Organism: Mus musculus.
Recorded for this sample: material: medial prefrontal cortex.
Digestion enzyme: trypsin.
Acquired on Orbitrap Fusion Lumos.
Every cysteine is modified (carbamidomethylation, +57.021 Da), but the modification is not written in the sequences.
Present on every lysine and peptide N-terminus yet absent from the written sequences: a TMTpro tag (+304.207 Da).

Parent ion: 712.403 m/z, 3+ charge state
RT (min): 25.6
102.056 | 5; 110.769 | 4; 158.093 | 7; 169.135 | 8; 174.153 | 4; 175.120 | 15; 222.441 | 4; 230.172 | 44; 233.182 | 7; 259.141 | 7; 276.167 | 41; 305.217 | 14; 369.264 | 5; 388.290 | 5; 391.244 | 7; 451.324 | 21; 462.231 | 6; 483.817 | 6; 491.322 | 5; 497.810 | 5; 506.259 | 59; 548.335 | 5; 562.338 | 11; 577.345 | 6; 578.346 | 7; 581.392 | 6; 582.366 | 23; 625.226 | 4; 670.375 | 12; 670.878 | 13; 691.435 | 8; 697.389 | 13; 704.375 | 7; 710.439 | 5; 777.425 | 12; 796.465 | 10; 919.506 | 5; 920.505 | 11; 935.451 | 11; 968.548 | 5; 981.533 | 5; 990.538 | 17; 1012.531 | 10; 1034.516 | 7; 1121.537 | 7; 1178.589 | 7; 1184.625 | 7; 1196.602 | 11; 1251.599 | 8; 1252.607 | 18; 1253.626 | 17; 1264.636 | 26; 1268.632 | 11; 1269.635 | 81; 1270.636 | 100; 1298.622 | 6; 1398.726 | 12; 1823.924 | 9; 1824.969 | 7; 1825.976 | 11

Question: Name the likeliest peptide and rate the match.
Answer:
  KEQESEVDMK - 99%

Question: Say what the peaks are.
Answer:
| m/z | ion |
|---|---|
| 1270.636 | y8 13C |
| 1269.635 | y8 |
| 582.366 | y2 |
| 451.324 | y1 |
| 1252.607 | y8-NH3 |
| 305.217 | intact tag |
| 697.389 | y3 |
| 670.878 | b6²⁺ 13C |
| 777.425 | b8²⁺ |
| 670.375 | b6²⁺ |
| 562.338 | b4²⁺ |
| 796.465 | y4 |
| 1012.531 | y6 |
| 497.810 | b3²⁺ |
| 369.264 | b1²⁺ |
| 102.056 | imm(E) |

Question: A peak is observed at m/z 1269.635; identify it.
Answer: m/z 1269.635 is identified as y8, representing the last 8 residues (QESEVDMK), charge 1+.

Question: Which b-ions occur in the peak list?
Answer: b1, b3, b4, b6 and b8.

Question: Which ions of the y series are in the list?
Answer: y1, y2, y3, y4, y6 and y8.